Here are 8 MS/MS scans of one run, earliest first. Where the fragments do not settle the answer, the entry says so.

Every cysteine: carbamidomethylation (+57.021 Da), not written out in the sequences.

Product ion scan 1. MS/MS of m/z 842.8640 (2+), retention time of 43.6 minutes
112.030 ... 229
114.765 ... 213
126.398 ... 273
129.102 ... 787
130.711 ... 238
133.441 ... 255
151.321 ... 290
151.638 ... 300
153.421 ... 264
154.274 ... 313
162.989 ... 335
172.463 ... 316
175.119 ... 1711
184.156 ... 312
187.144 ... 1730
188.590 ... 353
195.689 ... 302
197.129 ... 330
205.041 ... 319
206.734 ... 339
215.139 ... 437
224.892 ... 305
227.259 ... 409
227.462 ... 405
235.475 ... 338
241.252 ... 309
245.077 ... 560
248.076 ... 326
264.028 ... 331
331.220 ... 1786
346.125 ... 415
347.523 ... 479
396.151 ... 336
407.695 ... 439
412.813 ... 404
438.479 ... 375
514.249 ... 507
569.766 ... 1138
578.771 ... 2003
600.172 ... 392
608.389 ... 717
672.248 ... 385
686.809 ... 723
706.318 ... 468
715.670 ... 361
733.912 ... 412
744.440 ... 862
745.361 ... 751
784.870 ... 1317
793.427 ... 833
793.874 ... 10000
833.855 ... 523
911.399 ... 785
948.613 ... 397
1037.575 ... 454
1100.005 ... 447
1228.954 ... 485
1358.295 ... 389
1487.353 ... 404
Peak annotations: {"175.119": "y1 +R", "331.220": "y2 +R", "745.361": "y6", "215.139": "b2 +TL", "407.695": "y7-98^2", "514.249": "y9-98^2", "578.771": "y10-98^2", "686.809": "y12-98^2", "197.129": "b2-18", "187.144": "a2", "793.874": "prec-98^2", "833.855": "prec-18^2", "245.077": "internal DE", "346.125": "internal TDE"}
Possible sequences:
#1 TLTDEVNS[Phospho]PDSDRR 95%
Error: +2.0 ppm
Intensity explained: 53%
Source protein: SWI/SNF complex subunit SMARCC2 (Smarcc2, Q6PDG5)
Precursor neutral mass: 1683.713 Da

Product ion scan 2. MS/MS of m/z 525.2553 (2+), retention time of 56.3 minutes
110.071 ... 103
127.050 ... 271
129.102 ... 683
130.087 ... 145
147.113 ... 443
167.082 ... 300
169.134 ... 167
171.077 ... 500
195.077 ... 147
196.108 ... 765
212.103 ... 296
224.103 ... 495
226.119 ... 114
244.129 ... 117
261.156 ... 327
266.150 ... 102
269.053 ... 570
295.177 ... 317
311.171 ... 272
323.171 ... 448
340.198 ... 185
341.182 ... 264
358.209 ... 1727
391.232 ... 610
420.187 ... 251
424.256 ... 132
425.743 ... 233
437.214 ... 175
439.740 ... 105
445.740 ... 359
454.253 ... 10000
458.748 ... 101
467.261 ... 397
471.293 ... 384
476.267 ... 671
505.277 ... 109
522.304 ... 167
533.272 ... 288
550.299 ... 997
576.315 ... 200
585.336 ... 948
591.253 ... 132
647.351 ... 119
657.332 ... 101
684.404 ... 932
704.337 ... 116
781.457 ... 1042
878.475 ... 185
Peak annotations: {"147.113": "y1 +K", "261.156": "y2 +N", "358.209": "y3 +P", "471.293": "y4 +L", "585.336": "y5 +N", "684.404": "y6 +V", "781.457": "y7 +P", "391.232": "y7^2", "269.053": "b2 +TS[Phospho]", "129.102": "y1-18", "130.087": "y1-17", "244.129": "y2-17", "340.198": "y3-18", "341.182": "y3-17", "425.743": "y8-98^2", "171.077": "b2-98", "476.267": "prec-98^2", "311.171": "internal PVN", "424.256": "internal PVNL"}
Possible sequences:
#1 TS[Phospho]PVNLPNK 98%
Error: +0.6 ppm
Intensity explained: 37%
Source protein: Transcription factor SOX-6 (Sox6, P40645)
Precursor neutral mass: 1048.496 Da

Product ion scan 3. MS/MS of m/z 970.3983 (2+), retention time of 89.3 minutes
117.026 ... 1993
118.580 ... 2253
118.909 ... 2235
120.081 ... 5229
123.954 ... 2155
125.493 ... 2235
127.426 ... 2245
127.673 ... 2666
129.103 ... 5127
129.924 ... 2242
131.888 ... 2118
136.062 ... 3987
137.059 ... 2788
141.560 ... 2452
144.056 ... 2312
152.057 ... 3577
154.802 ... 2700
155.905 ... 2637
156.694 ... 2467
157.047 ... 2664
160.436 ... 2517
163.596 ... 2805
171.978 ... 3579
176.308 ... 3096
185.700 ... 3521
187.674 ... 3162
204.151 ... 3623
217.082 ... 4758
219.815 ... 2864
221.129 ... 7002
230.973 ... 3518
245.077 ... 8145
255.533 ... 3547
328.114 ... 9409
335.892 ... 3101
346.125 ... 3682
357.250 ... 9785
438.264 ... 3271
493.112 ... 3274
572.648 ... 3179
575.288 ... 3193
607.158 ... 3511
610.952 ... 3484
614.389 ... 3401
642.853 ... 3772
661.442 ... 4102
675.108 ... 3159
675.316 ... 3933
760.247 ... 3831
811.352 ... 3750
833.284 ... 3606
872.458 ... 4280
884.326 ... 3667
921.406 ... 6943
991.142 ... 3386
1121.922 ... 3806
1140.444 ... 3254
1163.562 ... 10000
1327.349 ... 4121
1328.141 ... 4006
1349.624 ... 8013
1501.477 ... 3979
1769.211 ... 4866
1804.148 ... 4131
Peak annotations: {"357.250": "y3 +PLK", "614.389": "y5 +EK", "245.077": "b2 +DE", "346.125": "b3 +T", "129.103": "y1-18", "1163.562": "y10-98", "1349.624": "y12-98", "675.316": "y12-98^2", "328.114": "b3-18", "217.082": "a2", "921.406": "prec-98^2", "120.081": "imm(F)"}
Possible sequences:
#1 DETFGEYSDS[Phospho]DEKPLK 55%
#2 DETFGEYS[Phospho]DSDEKPLK 35%
The site of the modification is ambiguous.
Source protein: Neural cell adhesion molecule L1-like protein (Chl1, P70232)
Precursor neutral mass: 1938.782 Da

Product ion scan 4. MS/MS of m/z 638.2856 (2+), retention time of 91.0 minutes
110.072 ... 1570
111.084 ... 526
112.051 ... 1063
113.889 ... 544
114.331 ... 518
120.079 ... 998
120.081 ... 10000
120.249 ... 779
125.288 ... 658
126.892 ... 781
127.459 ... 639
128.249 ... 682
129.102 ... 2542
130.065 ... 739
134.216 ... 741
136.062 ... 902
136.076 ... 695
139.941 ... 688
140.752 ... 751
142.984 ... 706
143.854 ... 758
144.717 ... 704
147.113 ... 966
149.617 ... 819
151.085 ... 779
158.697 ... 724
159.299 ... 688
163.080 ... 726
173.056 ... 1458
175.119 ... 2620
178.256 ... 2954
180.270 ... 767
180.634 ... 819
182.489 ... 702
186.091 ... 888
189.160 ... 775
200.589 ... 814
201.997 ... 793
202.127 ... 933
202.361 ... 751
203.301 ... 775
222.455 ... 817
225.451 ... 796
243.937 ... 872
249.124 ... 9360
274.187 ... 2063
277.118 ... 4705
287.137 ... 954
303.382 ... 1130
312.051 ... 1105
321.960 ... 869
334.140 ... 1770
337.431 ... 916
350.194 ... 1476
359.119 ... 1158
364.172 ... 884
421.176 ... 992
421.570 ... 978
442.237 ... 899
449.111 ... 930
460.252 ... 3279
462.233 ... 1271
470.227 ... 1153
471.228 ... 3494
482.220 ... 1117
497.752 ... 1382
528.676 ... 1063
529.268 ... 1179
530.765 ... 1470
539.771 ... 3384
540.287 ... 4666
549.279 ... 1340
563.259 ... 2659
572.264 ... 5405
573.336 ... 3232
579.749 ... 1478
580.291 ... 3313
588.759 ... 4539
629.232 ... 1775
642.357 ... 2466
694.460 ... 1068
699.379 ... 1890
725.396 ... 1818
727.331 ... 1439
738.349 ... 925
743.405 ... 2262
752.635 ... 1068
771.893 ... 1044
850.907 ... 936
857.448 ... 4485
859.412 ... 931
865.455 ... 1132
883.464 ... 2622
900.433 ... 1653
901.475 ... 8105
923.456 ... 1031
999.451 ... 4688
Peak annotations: {"175.119": "y1 +R", "274.187": "y2 +V", "460.252": "y4 +GE", "573.336": "y5 +L", "999.451": "y9", "277.118": "b2 +FE", "334.140": "b3 +G", "442.237": "y4-18", "642.357": "y6-98", "743.405": "y7-98", "901.475": "y9-98", "249.124": "a2", "120.081": "imm(F)"}
Possible sequences:
#1 FEGTTS[Phospho]LGEVR 95%
Error: +1.8 ppm
Intensity explained: 33%
Source protein: Vacuolar protein sorting-associated protein 26B (Vps26b, Q8C0E2)
Precursor neutral mass: 1274.557 Da

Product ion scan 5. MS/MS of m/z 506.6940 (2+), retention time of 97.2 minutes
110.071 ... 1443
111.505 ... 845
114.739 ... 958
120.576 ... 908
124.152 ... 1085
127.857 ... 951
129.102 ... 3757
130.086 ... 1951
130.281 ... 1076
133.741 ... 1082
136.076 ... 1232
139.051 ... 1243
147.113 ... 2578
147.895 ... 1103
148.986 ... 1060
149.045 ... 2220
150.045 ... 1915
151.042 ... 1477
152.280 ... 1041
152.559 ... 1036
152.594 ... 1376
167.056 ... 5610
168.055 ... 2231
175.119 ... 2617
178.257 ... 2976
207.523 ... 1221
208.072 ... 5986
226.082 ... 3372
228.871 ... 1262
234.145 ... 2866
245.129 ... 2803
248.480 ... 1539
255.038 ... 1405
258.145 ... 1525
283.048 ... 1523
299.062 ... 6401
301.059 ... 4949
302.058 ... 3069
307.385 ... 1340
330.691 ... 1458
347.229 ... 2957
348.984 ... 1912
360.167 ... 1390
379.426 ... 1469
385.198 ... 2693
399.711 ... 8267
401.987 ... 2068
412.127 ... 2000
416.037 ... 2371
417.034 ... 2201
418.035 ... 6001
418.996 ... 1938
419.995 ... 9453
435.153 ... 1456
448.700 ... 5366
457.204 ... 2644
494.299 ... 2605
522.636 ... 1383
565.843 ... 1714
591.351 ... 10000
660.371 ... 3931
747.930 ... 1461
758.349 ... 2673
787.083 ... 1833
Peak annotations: {"147.113": "y1 +K", "234.145": "y2 +S", "347.229": "y3 +L", "494.299": "y4 +F", "591.351": "y5 +P", "758.349": "y6 +S[Phospho]", "255.038": "b2 +S[Phospho]S", "129.102": "y1-18", "130.086": "y1-17", "660.371": "y6-98", "330.691": "y6-98^2"}
Possible sequences:
#1 S[Phospho]SS[Phospho]PFLSK 70%
#2 SS[Phospho]S[Phospho]PFLSK 30%
The site of the modification is ambiguous.
Source protein: Cyclin-dependent kinase 12 (Cdk12, Q14AX6)
Precursor neutral mass: 1011.373 Da

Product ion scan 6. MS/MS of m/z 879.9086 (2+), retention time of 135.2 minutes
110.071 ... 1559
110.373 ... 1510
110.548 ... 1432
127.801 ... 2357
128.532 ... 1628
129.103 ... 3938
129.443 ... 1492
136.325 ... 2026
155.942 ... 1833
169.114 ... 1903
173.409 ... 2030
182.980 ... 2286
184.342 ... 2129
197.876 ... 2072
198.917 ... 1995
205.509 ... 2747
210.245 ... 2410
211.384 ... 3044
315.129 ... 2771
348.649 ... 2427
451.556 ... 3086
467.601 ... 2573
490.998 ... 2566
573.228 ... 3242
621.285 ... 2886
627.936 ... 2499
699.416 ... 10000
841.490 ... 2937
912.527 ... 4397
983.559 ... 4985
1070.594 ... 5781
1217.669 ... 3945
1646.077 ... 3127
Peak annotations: {"699.416": "y7", "841.490": "y9 +AA", "912.527": "y10 +A", "983.559": "y11 +A", "1070.594": "y12 +S", "1217.669": "y13 +F", "315.129": "b4-98"}
Possible sequences:
#1 S[Phospho]SSAEFSAAAAPGSALVR 45%
#2 SSS[Phospho]AEFSAAAAPGSALVR 30%
#3 SS[Phospho]SAEFSAAAAPGSALVR 15%
The site of the modification is ambiguous.
Source protein: Zinc finger FYVE domain-containing protein 26 (Zfyve26, Q5DU37)
Precursor neutral mass: 1757.803 Da

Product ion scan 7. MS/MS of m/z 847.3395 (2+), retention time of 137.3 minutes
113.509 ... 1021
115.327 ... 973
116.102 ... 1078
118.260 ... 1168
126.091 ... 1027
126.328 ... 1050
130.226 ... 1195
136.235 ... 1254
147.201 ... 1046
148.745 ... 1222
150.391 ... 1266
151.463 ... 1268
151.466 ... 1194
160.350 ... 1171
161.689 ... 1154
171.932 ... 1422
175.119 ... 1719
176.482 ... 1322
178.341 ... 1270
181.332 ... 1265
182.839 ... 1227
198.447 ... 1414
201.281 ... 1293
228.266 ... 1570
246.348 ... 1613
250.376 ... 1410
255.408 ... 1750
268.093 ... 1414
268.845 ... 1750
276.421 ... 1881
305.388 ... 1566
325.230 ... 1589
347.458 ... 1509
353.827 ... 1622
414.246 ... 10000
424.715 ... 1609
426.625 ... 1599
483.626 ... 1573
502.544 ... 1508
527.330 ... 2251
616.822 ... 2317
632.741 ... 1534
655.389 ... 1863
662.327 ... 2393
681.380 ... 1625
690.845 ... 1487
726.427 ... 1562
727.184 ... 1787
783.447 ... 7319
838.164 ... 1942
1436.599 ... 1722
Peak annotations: {"175.119": "y1 +R", "414.246": "y4 +PAA", "527.330": "y5 +L", "655.389": "y6 +Q", "726.427": "y7 +A", "783.447": "y8 +G"}
Possible sequences:
#1 S[Phospho]SSCES[Phospho]LGAQLPAAR 20%
#2 SS[Phospho]SCES[Phospho]LGAQLPAAR 20%
#3 SSS[Phospho]CES[Phospho]LGAQLPAAR 20%
#4 S[Phospho]SS[Phospho]CESLGAQLPAAR 10%
The site of the modification is ambiguous.
Precursor neutral mass: 1692.664 Da

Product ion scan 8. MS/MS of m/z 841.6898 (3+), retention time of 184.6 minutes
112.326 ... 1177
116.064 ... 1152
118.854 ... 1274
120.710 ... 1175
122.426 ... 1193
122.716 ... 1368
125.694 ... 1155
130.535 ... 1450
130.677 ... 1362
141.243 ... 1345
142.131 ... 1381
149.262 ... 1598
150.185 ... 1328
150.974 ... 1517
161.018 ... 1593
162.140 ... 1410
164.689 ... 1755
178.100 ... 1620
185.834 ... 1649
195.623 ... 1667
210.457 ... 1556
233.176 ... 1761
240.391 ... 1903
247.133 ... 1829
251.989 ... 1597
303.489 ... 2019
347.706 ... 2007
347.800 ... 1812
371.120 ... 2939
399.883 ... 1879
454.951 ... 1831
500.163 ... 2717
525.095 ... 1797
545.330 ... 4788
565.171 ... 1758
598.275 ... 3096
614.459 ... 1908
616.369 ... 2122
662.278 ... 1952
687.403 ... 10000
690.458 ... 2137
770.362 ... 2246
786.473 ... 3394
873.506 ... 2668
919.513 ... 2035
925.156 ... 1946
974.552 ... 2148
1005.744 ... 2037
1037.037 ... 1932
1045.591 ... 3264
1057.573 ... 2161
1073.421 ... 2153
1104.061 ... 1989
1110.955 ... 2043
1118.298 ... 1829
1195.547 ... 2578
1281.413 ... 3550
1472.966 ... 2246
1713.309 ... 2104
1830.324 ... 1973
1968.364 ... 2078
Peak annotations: {"545.330": "y5", "616.369": "y6 +A", "687.403": "y7 +A", "786.473": "y8 +V", "873.506": "y9 +S", "974.552": "y10 +T", "1045.591": "y11 +A", "371.120": "b4-98", "500.163": "b5-98", "1281.413": "b12-98"}
Possible sequences:
#1 GDS[Phospho]EEVS[Phospho]GAEEEVATSVAAPTTVK 90%
Error: +5.0 ppm
Intensity explained: 29%
Source protein: Sal-like protein 2 (Sall2, Q9QX96)
Precursor neutral mass: 2522.048 Da

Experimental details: The biological material was derived from Mus musculus. Experimental condition: material: cerebellar neural progenitor cells (primary culture); extract: phosphopeptides. Digestion protease: trypsin. Acquisition was done on LTQ Orbitrap Elite.